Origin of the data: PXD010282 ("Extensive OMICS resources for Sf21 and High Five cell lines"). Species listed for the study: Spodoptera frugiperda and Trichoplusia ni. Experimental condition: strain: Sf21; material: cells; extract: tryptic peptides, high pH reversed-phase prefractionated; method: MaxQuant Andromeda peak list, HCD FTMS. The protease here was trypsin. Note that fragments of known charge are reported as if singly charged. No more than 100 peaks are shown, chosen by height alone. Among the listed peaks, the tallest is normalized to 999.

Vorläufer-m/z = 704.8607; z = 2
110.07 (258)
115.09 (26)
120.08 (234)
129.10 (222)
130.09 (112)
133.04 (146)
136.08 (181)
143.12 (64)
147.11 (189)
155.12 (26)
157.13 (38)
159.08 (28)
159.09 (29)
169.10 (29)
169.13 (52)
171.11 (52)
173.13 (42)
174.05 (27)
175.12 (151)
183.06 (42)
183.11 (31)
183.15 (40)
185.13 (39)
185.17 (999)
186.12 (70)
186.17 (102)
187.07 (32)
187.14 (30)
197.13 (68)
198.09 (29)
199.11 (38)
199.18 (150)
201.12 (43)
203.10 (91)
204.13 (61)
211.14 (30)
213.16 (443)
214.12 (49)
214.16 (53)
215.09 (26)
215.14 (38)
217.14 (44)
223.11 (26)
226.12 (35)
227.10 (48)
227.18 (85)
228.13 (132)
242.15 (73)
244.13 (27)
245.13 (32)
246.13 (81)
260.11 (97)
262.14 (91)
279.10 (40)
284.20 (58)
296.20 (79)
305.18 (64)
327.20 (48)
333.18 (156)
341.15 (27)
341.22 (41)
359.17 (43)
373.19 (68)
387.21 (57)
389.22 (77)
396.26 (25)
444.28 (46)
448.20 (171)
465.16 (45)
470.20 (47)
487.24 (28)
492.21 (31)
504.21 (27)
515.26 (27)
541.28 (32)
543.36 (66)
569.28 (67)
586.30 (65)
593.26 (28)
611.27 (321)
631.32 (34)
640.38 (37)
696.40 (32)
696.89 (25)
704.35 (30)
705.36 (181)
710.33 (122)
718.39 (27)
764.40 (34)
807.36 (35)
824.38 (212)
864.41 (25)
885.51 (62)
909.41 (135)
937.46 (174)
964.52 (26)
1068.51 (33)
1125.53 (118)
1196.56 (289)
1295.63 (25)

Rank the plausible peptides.
IVAGMLNVYDADK [almost certain, 99%]

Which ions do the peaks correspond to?
129.10 is y1-H2O; 130.09 is y1-NH3; 136.08 is immonium Y; 143.12 is int VA-CO; 147.11 is y1; 159.08 is int DA-CO; 171.11 is int VA; 185.17 is a2; 186.12 is int NV-CO; 186.17 is a2 13C; 187.07 is int DA; 213.16 is b2; 214.12 is int NV; 214.16 is b2 13C; 217.14 is int ML-CO; 228.13 is int LN; 244.13 is y2-H2O; 245.13 is int ML; 260.11 is int AGM; 262.14 is y2; 279.10 is int YD; 284.20 is b3; 327.20 is int LNV; 333.18 is y3; 341.22 is b4; 359.17 is int MLN; 373.19 is int AGML; 448.20 is y4; 465.16 is int YDAD; 492.21 is int NVYD; 593.26 is y5-H2O; 611.27 is y5; 710.33 is y6; 824.38 is y7; 937.46 is y8; 1068.51 is y9; 1125.53 is y10; 1196.56 is y11; 1295.63 is y12

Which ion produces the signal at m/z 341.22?
m/z 341.22 = b4; the first 4 residues (IVAG), charge 1+.

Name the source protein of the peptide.
Klaroid protein (LOC118264038, A0A9R0EGD7, Spodoptera frugiperda), residues 596 to 608 (shared; other genes: 1).